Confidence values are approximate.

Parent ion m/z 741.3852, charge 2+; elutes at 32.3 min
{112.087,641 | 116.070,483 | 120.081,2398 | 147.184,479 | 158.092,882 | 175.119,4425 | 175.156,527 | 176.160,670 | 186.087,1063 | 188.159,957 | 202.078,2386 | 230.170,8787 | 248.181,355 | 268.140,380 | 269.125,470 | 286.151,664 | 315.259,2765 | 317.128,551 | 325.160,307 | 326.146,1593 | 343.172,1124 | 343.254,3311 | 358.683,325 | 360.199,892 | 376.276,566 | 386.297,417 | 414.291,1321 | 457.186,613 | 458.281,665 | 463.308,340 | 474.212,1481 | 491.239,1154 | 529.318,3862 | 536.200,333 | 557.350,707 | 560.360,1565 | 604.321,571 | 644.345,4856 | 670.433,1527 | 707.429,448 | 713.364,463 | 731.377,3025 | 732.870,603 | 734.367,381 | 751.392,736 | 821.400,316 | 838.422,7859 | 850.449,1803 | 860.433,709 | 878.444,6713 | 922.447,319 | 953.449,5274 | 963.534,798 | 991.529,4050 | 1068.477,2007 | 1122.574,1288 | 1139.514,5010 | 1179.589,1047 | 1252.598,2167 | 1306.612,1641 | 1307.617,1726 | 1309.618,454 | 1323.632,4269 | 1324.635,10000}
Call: (+229.16)-LADDSFIMGQR
Chance of being right: 99%
Chemical formula: C61[13C]4H105N16[15N]O20S
Mass error: +0.8 ppm
Cleavages seen: 10 of 10
Observed mass: 1480.756 Da
Peak labels:
m/z 175.119: y1
m/z 360.199: y3
m/z 491.239: y4
m/z 604.321: y5
m/z 751.392: y6
m/z 838.422: y7
m/z 953.449: y8
m/z 1068.477: y9
m/z 1139.514: y10
m/z 343.254: b1
m/z 414.291: b2
m/z 529.318: b3
m/z 644.345: b4
m/z 731.377: b5
m/z 878.444: b6
m/z 991.529: b7
m/z 1122.574: b8
m/z 1179.589: b9
m/z 158.092: y1-NH3
m/z 286.151: y2-NH3
m/z 343.172: y3-NH3
m/z 474.212: y4-NH3
m/z 734.367: y6-NH3
m/z 821.400: y7-NH3
m/z 713.364: b5-H2O
m/z 860.433: b6-H2O
m/z 315.259: a1
m/z 386.297: a2
m/z 850.449: a6
m/z 963.534: a7
m/z 732.870: prec-NH3^2
m/z 186.087: internal GQ
m/z 317.128: internal MGQ
m/z 112.087: imm. R-NH3
m/z 120.081: imm. F
m/z 230.170: tag ion

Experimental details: Source organism: Chryseobacterium sp. P567. Conditions of this sample: strain: WX1; material: cells; time: 24 h; medium: doxycycline degradation medium. Enzymatic digestion was performed using trypsin. Tandem mass spectra were obtained on Orbitrap Exploris 480 by means of HCD fragmentation.